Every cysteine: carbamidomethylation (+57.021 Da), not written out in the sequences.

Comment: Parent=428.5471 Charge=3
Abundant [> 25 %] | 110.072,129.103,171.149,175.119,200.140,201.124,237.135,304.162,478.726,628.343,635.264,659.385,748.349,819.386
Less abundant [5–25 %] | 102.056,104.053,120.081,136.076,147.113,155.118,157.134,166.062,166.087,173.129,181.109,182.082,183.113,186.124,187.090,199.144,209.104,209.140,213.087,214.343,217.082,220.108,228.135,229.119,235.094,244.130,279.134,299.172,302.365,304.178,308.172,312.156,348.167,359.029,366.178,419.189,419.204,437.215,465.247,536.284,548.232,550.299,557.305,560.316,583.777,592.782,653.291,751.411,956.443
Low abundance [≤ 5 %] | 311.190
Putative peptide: VEVHALSEDER - very strong
Mods: none | Theoretical neutral mass: 1282.6153 Da | Error: +3.2 ppm | Share of listed intensity explained: 55% | Bonds covered: 10 of 10 | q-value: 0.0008 | Source protein: Chemiosmotic efflux system protein A-like protein (ceaA, Q8RNQ8) | Location: 510-520 | Protein's organism: Legionella pneumophila | Neutral mass: 1282.619 Da | Stretches of unproven order: none
Fragment annotation: imm. E at 102.06, imm. H at 110.07, y1 at 175.12, int HA-CO at 181.11, a2 at 201.12, int HA at 209.10, int VH-CO at 209.14, int SE at 217.08, b2 at 229.12, int VH at 237.14, y2 at 304.16, int VHA at 308.17, int EVH-H2O at 348.17, int EVH at 366.18, y3 at 419.19, int EVHA at 437.22, b4 at 465.25, y8++ at 478.73, b5 at 536.28, y4 at 548.23, y10-H2O++ at 583.78, y10++ at 592.78, y5 at 635.26, y6 at 748.35, y7 at 819.39, y8 at 956.44

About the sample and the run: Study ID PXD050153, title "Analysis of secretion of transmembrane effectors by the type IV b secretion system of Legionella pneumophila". This sample is of Legionella pneumophila origin. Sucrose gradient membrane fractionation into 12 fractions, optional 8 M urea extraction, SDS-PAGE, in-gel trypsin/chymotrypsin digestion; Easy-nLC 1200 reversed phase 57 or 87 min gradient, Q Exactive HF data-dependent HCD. The digesting enzyme was trypsin. Fragmentation: HCD.